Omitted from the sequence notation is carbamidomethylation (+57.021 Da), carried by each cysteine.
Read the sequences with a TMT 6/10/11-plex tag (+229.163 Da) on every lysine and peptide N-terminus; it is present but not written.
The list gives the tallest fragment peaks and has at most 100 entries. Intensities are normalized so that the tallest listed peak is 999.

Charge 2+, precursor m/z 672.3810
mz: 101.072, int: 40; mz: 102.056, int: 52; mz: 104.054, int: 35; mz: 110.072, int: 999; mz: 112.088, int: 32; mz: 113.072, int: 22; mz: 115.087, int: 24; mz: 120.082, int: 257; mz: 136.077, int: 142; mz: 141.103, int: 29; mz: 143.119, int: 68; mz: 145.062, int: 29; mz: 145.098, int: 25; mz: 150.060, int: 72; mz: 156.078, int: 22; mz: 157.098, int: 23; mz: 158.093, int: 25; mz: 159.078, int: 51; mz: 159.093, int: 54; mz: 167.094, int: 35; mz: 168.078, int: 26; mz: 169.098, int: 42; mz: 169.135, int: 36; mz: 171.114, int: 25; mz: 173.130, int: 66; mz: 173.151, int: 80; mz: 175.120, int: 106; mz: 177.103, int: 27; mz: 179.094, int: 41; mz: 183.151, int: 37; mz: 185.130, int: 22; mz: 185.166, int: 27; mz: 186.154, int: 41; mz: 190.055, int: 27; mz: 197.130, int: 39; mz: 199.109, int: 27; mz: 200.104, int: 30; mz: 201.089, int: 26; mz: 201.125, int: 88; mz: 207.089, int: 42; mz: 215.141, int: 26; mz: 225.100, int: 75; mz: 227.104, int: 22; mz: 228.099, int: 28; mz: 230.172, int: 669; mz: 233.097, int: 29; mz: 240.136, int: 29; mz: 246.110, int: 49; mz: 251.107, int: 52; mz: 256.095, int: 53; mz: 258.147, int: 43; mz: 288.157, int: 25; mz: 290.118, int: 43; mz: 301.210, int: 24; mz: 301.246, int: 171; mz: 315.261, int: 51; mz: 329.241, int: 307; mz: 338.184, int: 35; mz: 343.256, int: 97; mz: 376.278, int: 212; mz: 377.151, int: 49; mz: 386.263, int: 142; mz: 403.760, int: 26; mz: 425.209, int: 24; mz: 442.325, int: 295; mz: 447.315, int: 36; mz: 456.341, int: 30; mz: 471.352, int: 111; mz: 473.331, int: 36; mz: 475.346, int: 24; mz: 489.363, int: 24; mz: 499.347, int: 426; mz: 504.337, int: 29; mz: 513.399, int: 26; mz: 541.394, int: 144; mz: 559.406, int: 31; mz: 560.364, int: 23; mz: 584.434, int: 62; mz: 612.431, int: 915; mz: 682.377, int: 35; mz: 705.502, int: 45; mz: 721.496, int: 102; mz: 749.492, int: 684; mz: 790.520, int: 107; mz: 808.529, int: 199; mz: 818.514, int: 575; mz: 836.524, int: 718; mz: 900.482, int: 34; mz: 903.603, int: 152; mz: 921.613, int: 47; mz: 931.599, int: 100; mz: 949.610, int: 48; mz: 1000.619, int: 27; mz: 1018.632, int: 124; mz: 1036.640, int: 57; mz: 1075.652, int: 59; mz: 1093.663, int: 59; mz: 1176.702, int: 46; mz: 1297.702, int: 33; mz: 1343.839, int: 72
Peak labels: 150.060 [y1+]; 251.107 [y2+]; 329.241 [b1+]; 386.263 [b2+]; 499.347 [b3+]; 612.431 [b4+]; 749.492 [b5+]; 836.524 [b6+]; 949.610 [b7+]; 1036.640 [b8+]; 1093.663 [b9+]; 233.097 [y2-H2O+]; 290.118 [y3-H2O+]; 377.151 [y4-H2O+]; 818.514 [b6-H2O+]; 931.599 [b7-H2O+]; 1018.632 [b8-H2O+]; 1075.652 [b9-H2O+]; 1176.702 [b10-H2O+]; 301.246 [a1+]; 471.352 [a3+]; 584.434 [a4+]; 721.496 [a5+]; 808.529 [a6+]; 921.613 [a7+]; 143.119 [int GI-CO]; 145.062 [int SG]; 159.078 [int GT]; 171.114 [int GI]; 173.130 [int SL-CO]; 201.125 [int SL]; 207.089 [int HS-H2O]; 225.100 [int HS]; 228.099 [int SGT-H2O]; 240.136 [int LSG-H2O]; 246.110 [int SGT]; 258.147 [int LSG]; 288.157 [int SLS]; 338.184 [int LHS]; 104.054 [immonium M]; 110.072 [immonium H]; 230.172 [tag ion]
Assignment: VGILHSLSGTM
Confidence in the match: almost certain
Alternative assignments: none in contention
PTMs: only the fixed ones; Chemical formula: C56[13C]4H103N14[15N]O17S; Precursor mass error: -0.5 ppm; Share of listed intensity explained: 71%; Bonds covered: 10 of 10; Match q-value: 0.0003; Observed mass: 1342.747 Da; Termini: one end was not made by the enzyme

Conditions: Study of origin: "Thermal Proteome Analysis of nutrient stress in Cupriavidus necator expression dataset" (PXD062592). The sample is from Cupriavidus necator H16. The sample: strain: H16; material: cells. Peptides were generated by digestion with trypsin. For these measurements the instrument was Q Exactive. The peak lists were processed by MaxQuant, which moves fragments of known charge to their 1+ m/z.